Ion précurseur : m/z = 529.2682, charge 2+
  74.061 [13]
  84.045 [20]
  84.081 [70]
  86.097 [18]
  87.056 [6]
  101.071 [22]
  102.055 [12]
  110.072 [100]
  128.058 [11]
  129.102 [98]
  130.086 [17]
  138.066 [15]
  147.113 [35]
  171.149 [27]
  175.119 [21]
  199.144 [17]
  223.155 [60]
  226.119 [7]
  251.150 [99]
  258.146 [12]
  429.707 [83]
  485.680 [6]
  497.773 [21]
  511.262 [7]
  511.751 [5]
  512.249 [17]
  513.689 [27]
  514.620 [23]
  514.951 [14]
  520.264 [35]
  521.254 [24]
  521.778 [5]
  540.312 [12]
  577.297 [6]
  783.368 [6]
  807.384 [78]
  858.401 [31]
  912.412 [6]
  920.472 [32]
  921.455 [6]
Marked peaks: {"147.113": "y1", "577.297": "y5", "807.384": "y7", "920.472": "y8", "251.150": "b2", "783.368": "b7", "129.102": "y1-H2O", "130.086": "y1-NH3", "258.146": "y2-NH3", "223.155": "a2", "520.264": "prec-H2O++", "74.061": "immonium T", "84.045": "immonium E-H2O", "84.081": "immonium K-NH3", "86.097": "immonium L/I", "87.056": "immonium N", "101.071": "immonium Q", "102.055": "immonium E", "110.072": "immonium H"}
Possible peptides:
1. HLTESTNQK: 99%
Precursor mass error: +1.8 ppm
Cleavages seen: 5 of 8
From protein: CDK5 regulatory subunit-associated protein 2 (CDK5RAP2, Q96SN8)
Location: 481-489
Organism: Homo sapiens
Neutral mass: 1056.522 Da

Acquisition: Sample species: Homo sapiens. Fragmentation was carried out by HCD.